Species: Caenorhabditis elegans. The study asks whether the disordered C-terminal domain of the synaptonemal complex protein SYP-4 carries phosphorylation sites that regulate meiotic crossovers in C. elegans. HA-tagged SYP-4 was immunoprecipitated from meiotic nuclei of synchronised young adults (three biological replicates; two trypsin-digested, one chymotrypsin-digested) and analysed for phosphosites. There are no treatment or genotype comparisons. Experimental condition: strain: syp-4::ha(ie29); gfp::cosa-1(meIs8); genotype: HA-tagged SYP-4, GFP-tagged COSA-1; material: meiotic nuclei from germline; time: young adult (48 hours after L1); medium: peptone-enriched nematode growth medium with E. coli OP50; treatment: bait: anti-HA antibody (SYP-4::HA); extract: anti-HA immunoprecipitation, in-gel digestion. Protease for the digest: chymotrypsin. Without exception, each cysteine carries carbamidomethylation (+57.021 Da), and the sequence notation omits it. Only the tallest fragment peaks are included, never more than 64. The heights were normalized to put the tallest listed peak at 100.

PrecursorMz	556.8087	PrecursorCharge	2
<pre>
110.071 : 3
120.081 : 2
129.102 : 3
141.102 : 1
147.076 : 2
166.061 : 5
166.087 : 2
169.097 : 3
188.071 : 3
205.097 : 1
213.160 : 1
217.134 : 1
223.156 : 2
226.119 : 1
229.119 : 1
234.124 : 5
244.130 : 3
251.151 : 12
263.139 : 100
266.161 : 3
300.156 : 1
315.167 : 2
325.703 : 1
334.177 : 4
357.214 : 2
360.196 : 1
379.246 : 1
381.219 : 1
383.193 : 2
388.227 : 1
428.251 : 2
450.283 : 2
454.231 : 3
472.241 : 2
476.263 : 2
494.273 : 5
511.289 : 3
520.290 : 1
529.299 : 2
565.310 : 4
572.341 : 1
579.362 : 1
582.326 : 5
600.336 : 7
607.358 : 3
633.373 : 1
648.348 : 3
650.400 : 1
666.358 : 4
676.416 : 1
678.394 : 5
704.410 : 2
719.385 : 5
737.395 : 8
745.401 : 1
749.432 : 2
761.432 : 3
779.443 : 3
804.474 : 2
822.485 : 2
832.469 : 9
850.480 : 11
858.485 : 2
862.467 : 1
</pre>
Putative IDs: {"IHKDLATAPF": "firm, 99%"}
Modified residues: none
Calculated monoisotopic mass: 1111.6026 Da
Precursor error: +0.2 ppm
Matched intensity: 67%
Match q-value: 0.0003
Protein match: Probable delta-1-pyrroline-5-carboxylate synthase (alh-13, P54889)
Measured neutral mass: 1111.603 Da
Residues whose order the peaks leave open: I1-H2
Fragment annotation:
ion	m/z
y1+	166.087
y2+	263.139
y3+	334.177
y8+	862.467
b2+	251.151
b3+	379.246
b4+	494.273
b5+	607.358
b6+	678.394
b7+	779.443
b8+	850.480
b4-H2O+	476.263
b7-H2O+	761.432
b7-H2O++	381.219
b8-H2O+	832.469
a2+	223.156
a5+	579.362
a6+	650.400
a8+	822.485
internal-AP-CO	141.102
internal-AP	169.097
internal-DL	229.119
internal-KD	244.130
internal-HK	266.161
internal-DLA	300.156
internal-KDL	357.214
internal-KDLA	428.251
imm(H)	110.071
imm(F)	120.081